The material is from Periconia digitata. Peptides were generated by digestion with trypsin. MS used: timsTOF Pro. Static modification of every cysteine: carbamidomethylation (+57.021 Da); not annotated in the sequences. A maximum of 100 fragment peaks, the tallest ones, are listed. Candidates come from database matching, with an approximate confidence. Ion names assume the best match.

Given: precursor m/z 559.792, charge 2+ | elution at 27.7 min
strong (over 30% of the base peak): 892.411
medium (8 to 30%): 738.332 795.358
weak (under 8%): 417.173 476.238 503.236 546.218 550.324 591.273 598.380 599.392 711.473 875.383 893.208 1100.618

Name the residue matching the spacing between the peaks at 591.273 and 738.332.
The difference is 147.059, which corresponds to phenylalanine (F), residue mass 147.068.

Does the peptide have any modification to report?
None to report.

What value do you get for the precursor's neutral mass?
First m/z − 1.00728, then × 2: 1117.569 Da.

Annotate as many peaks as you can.
* 417.173 = int(PGFD)
* 476.238 = y4
* 546.218 = int(PGFDE)
* 591.273 = y5
* 738.332 = y6
* 795.358 = y7
* 875.383 = y8-NH3
* 892.411 = y8

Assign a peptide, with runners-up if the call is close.
LLPGFDEATR
Estimated probability: 0.99
Alternatives: -

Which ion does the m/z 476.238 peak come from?
You are looking at y4 at m/z 476.238, which corresponds to the last 4 residues (EATR), charge 1+.

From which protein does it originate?
Fe2OG dioxygenase domain-containing protein (PDIGIT_LOCUS15265, A0A9W4UWM7), residues 172 to 181.

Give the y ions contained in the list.
y4, y5, y6, y7 and y8.

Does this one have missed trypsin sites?
No, none.